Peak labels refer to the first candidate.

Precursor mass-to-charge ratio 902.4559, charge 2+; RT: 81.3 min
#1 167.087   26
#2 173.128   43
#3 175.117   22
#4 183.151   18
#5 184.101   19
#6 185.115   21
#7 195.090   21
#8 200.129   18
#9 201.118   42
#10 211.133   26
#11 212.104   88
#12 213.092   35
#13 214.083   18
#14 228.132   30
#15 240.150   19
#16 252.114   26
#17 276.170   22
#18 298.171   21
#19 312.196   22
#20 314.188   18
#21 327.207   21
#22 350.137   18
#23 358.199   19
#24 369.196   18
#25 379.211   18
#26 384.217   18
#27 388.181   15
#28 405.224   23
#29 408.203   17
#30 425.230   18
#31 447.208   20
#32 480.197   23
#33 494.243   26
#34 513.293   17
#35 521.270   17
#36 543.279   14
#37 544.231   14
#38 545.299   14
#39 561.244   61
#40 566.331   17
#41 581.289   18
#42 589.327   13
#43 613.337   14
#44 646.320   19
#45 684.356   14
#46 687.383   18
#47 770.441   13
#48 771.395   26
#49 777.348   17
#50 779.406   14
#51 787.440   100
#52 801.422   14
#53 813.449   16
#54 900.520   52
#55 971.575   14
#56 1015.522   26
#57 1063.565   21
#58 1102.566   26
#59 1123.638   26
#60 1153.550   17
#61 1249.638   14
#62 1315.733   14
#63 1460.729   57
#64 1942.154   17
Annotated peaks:
* 175.117 = y1
* 276.170 = y2
* 388.181 = y3-NH3
* 543.279 = y10-NH3^2
* 787.440 = y7
* 900.520 = y8
* 1015.522 = y9
* 1102.566 = y10
* 1249.638 = y11
* 1460.729 = y13
Candidate: (ac)-TSIPNFSDIPLTAETR
ID confidence: firm, 99%
Other possibilities: nothing close
Calculated monoisotopic mass: 1802.9050 Da | Mass error: -4.3 ppm | Backbone bonds with an ion: 8 of 15 | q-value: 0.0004 | Source protein: methylmalonyl-CoA mutase (Cgl1529, Q8NQA9) | Protein's organism: Corynebacterium glutamicum | Measured neutral mass: 1802.897 Da

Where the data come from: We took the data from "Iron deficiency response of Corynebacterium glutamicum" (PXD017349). Species sampled: Corynebacterium glutamicum ATCC 13032. Experimental condition: strain: ATCC 13032; genotype: wild type; material: cells; medium: glucose minimal medium; time: late exponential phase; treatment: regular iron; dose: 36 µM iron. Digest: trypsin. Instrument: TripleTOF 6600.